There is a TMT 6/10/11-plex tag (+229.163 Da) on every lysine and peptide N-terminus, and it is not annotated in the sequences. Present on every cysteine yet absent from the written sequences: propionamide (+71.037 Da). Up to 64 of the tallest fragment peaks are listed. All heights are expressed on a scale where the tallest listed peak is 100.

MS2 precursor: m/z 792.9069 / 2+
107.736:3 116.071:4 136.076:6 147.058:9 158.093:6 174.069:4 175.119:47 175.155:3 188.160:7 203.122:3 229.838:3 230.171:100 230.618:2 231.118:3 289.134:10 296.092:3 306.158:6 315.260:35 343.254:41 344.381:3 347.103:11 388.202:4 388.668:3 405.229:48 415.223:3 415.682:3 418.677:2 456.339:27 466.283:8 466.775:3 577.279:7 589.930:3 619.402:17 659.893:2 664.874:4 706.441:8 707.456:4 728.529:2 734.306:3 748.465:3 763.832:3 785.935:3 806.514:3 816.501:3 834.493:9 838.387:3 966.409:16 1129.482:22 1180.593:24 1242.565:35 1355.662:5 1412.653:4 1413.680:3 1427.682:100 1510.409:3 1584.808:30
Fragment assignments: {"175.119": "y1 +R", "306.158": "y2 +M", "405.229": "y3 +V", "577.279": "y5 +GD", "966.409": "y8 +SQC", "1129.482": "y9 +Y", "1242.565": "y10 +L", "343.254": "b1 +I", "456.339": "b2 +L", "619.402": "b3 +Y", "706.441": "b4 +S", "834.493": "b5 +Q", "1180.593": "b8 +CGD", "158.093": "y1-17", "289.134": "y2-17", "388.202": "y3-17", "734.306": "y6-17", "315.260": "a1", "1584.808": "precursor", "203.122": "internal-VM-28", "231.118": "internal-VM", "347.103": "internal-CGD", "136.076": "immonium Y", "230.171": "tag ion"}
Match: ILYSQCGDVMR (confident, 99%)
Modifications: only the fixed ones; Formula: C65[13C]4H114N17[15N]O20S2; Calculated mass: 1583.8003 Da; Error: -0.6 ppm; Cleavages seen: 9 of 10; Protein match: Myosin light polypeptide 6 (Myl6, Q60605); Location: 27-37; Observed mass: 1583.799 Da

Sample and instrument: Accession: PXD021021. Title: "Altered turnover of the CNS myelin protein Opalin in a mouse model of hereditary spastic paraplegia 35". Sample: Mus musculus. Experimental condition: material: brain myelin; mixed conditions: wild type and FA2H knockout at 6, 13 and 17 months. Cleaved with trypsin. Spectra from LTQ Orbitrap Velos. Processing: isotope clusters collapsed and converted to charge 1; other peaks left as measured.